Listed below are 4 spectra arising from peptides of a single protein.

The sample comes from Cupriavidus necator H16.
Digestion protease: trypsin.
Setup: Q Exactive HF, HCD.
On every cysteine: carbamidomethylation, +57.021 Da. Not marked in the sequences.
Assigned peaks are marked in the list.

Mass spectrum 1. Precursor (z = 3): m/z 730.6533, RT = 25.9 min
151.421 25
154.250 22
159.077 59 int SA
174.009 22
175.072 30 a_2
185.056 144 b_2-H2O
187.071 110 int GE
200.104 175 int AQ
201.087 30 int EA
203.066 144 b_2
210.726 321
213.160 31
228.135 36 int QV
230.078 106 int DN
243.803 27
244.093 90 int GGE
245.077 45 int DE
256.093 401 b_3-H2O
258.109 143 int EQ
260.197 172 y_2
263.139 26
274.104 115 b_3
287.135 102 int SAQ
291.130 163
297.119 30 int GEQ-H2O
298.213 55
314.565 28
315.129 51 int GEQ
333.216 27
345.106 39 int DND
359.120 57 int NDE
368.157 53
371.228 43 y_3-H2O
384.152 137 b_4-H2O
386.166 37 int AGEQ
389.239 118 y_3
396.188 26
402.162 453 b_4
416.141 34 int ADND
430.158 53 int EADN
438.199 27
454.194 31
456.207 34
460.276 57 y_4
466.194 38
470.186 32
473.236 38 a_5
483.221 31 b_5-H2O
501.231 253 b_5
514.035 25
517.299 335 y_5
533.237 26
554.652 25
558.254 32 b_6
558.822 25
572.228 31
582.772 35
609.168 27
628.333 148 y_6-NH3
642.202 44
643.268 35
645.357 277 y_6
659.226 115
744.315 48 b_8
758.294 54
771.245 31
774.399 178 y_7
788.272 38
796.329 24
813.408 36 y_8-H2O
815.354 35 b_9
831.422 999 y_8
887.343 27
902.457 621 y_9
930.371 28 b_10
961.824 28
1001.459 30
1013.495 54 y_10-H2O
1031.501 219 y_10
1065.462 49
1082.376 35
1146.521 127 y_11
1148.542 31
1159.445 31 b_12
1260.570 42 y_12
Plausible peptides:
#1 DSAQVGGEADNDEAGEQGAEIK: 0.99

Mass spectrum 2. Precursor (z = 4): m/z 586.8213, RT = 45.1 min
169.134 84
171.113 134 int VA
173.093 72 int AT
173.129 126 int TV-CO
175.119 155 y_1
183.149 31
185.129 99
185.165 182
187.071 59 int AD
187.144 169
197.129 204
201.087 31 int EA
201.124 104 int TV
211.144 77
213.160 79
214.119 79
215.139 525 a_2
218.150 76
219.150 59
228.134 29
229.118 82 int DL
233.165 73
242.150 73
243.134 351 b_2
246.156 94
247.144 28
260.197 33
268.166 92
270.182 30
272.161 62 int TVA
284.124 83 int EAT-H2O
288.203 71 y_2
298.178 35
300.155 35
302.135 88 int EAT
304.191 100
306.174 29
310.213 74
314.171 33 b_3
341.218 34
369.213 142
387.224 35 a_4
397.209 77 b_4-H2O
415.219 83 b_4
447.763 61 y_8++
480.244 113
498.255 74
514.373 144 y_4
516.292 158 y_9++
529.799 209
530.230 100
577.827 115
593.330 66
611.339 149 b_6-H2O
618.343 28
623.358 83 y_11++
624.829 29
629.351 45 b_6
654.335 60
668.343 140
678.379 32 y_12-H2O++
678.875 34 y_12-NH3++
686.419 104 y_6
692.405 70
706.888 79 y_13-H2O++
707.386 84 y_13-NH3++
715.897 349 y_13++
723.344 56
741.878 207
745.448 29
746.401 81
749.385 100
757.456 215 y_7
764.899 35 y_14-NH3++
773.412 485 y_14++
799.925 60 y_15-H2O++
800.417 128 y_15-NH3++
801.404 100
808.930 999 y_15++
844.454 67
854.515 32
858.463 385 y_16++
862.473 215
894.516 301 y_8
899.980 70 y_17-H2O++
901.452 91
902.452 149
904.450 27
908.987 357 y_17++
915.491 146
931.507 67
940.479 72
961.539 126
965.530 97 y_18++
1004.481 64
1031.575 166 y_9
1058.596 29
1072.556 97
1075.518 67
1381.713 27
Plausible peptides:
#1 IEATLTVADGQTLHHAGDLLLR: 0.99
Probable co-eluting peptide: IPVLMVTAEAK, charge 2, m/z 586.34; its peaks: b_2 211.144, y_2 218.150, b_3 310.213, y_6 618.343, y_7 749.385, y_8 862.473, y_9 961.539, y_10 1058.596

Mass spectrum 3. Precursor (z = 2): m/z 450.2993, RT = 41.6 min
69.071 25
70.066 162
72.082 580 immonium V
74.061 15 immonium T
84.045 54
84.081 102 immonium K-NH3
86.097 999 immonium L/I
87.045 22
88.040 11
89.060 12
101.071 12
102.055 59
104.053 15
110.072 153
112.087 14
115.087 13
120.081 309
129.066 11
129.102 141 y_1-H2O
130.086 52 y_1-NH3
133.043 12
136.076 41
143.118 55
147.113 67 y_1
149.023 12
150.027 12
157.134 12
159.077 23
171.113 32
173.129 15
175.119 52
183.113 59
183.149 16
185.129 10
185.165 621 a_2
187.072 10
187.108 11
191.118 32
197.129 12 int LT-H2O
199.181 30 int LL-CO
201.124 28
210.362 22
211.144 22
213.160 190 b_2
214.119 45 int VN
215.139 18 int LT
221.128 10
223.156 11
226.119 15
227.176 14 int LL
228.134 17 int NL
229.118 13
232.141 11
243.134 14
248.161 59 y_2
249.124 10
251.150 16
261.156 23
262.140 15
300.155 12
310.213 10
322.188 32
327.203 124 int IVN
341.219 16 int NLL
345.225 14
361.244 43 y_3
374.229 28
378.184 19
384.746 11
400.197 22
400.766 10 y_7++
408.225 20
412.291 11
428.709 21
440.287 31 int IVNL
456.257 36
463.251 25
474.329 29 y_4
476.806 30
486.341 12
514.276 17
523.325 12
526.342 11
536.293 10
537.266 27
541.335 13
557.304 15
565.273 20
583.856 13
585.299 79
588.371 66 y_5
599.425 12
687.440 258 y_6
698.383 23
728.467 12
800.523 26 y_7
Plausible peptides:
#1 VIVNLLTK: 0.99

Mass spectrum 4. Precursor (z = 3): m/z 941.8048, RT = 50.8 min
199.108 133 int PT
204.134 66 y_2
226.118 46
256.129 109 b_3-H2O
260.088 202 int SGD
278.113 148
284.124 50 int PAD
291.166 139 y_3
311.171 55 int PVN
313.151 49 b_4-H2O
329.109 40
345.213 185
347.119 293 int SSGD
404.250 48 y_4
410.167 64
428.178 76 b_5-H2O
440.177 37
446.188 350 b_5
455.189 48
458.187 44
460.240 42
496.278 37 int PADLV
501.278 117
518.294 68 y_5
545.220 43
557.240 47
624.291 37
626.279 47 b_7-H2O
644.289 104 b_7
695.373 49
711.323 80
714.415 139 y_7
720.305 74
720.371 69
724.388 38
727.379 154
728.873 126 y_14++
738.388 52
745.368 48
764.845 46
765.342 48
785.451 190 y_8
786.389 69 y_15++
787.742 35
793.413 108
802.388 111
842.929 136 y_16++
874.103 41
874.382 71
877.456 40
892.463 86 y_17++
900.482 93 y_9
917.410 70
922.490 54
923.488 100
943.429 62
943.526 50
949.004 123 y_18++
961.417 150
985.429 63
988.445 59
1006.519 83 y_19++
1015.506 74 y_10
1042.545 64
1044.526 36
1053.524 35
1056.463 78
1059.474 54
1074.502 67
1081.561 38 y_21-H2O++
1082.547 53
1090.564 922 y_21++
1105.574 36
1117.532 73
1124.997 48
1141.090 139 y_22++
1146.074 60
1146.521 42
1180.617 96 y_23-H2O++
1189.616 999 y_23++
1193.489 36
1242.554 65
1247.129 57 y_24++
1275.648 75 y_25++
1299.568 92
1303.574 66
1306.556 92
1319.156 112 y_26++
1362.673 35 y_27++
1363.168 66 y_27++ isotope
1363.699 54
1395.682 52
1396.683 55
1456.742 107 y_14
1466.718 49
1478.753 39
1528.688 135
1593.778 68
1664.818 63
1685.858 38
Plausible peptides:
#1 VSSGDPTPADLVLDGRIDDDAPVNISGK: 0.99
Probable co-eluting peptide: AITGLQGWASGDVEYMGK, charge 2, m/z 941.95; its peaks: y_9 985.429, y_10 1056.463, y_11 1242.554, y_12 1299.568

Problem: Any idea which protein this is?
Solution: Conserved hypothetical membrane protein (H16_B2071, Q0JZH1).

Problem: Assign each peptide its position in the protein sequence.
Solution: IEATLTVADGQTLHHAGDLLLR (452-473), VSSGDPTPADLVLDGRIDDDAPVNISGK (960-987), VIVNLLTK (1106-1113), DSAQVGGEADNDEAGEQGAEIK (1203-1224).

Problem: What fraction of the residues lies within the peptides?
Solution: Covered residues: 80/1329 (6%).